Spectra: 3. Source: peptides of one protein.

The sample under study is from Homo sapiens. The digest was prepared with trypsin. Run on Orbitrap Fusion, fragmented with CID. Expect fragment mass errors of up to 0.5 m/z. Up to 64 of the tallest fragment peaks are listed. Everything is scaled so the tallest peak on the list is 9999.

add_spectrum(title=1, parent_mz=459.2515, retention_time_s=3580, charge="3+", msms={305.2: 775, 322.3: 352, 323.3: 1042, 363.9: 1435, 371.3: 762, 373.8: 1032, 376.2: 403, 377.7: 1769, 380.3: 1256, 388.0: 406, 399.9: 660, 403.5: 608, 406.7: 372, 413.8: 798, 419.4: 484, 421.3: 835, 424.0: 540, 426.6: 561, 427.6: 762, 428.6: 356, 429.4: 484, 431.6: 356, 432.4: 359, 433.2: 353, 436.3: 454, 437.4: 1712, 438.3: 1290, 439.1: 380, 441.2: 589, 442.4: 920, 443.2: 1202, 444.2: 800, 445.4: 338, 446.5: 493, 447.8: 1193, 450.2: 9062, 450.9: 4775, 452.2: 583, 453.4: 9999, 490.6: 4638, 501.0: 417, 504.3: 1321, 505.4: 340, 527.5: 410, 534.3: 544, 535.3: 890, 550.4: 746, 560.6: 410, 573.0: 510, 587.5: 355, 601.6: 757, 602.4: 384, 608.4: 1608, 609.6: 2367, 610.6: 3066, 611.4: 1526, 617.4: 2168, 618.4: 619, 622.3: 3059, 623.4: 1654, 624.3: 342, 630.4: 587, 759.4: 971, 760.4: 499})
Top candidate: (+304.21)-AQIHSC(+57.02)ISR (0.99)
Fragment matches:
y4 535.3
y5 622.3
y6 759.4
y6²⁺ 380.3
b1 376.2
b2 504.3
b3 617.4
b4²⁺ 377.7
b5²⁺ 421.3
precursor-H2O³⁺ 453.4
b2 isotope 505.4
b3 isotope 618.4
y5 isotope 623.4
y6 isotope 760.4

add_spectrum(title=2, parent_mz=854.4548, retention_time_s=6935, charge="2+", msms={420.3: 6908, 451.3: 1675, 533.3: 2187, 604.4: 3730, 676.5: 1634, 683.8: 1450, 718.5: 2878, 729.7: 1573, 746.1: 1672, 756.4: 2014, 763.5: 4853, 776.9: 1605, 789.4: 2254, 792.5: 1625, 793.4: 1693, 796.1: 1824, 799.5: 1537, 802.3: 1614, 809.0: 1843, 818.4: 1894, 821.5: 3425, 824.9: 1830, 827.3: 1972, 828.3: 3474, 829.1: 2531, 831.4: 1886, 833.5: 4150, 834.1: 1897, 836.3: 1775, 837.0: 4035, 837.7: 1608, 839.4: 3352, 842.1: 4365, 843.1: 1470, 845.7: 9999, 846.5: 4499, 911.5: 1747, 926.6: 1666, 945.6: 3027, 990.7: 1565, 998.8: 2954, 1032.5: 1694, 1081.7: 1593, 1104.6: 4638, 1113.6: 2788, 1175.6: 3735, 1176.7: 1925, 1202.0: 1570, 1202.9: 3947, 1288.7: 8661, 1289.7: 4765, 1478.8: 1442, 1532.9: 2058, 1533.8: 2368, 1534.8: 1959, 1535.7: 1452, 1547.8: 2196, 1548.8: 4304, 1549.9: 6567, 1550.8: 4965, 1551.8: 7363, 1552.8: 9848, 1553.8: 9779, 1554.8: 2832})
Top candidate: (+304.21)-DLANQVSVC(+57.02)LER (0.99)
Fragment matches:
y5 676.5
y6 763.5
y8 990.7
y9 1104.6
y10 1175.6
y11 1288.7
b1 420.3
b2 533.3
b3 604.4
b4 718.5
b6 945.6
b7 1032.5
b11 1533.8
b8-H2O 1113.6
precursor-H2O²⁺ 845.7
y10 isotope 1176.7
y11 isotope 1289.7
b11 isotope 1534.8

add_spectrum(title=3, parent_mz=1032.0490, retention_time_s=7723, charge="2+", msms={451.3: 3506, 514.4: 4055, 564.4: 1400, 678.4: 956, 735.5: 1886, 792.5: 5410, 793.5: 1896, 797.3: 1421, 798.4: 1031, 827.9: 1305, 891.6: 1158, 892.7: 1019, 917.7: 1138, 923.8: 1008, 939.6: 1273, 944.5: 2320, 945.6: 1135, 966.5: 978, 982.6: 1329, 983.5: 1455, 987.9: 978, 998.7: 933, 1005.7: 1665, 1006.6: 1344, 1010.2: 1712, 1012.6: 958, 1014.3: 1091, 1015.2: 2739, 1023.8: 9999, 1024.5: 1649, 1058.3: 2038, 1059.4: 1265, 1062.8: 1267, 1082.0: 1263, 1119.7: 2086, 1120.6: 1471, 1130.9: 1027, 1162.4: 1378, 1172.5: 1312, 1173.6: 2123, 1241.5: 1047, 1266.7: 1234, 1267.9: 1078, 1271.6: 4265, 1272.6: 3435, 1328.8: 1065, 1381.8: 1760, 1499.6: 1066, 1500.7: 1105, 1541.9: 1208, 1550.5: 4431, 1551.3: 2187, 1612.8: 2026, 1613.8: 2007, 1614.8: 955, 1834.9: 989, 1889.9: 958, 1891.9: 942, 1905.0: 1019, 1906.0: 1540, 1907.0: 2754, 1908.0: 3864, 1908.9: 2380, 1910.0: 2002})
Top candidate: (+304.21)-AC(+57.02)NFFNNVGGNLK(+304.21) (0.99)
Fragment matches:
y1 451.3
y2 564.4
y3 678.4
y4 735.5
y5 792.5
y6 891.6
y7 1005.7
y8 1119.7
y9 1266.7
b4 797.3
b5 944.5
b7 1172.5
b8 1271.6
b11 1499.6
b12 1612.8
y5 isotope 793.5
b5 isotope 945.6
y7 isotope 1006.6
y8 isotope 1120.6
y9 isotope 1267.9
b8 isotope 1272.6
b11 isotope 1500.7
b12 isotope 1613.8

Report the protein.
Nuclear receptor coactivator 4 (NCOA4, Q13772).

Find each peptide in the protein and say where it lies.
AQIHSCISR (50-58), DLANQVSVCLER (113-124), ACNFFNNVGGNLK (243-255).

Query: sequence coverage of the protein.
34 of 614 residues, which is 6%.